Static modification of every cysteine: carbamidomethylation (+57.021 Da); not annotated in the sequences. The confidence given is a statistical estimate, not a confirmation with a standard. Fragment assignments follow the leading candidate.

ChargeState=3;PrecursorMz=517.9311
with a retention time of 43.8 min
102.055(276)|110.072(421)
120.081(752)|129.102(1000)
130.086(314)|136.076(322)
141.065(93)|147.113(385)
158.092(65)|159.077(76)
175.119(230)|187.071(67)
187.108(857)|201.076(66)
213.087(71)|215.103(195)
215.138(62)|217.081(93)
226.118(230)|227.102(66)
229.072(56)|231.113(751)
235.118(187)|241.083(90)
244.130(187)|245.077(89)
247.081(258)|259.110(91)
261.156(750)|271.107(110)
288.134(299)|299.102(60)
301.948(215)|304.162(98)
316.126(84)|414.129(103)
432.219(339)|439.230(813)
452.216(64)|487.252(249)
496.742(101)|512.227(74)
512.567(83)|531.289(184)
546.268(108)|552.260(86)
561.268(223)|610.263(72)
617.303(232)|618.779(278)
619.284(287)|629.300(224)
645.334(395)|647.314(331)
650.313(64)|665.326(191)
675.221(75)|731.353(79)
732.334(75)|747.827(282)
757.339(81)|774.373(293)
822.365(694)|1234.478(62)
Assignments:
mz,ion
175.119,y1+
304.162,y2+
432.219,y3+
531.289,y4+
645.334,y5+
774.373,y6+
235.118,b2+
665.326,b6+
158.092,y1-NH3+
757.339,y6-NH3+
546.268,b5-H2O+
647.314,b6-H2O+
102.055,E immonium
110.072,H immonium
Likeliest peptide: HPVETTLENVQER
Match probability: 0.99
Other possibilities: none found
Modifications: none
Molecular formula: C65H106N20O24
Calculated mass: 1550.7689 Da
Bond coverage: 8 of 12
Observed mass: 1550.771 Da

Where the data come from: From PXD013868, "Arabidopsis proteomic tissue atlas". The material is from Arabidopsis thaliana. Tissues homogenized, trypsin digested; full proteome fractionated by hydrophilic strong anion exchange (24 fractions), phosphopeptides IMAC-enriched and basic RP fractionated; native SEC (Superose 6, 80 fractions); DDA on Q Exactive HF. Experimental condition: strain: Columbia-0; genotype: wild type. The protease used was trypsin. Tandem mass spectra were obtained on Q Exactive HF by means of HCD fragmentation.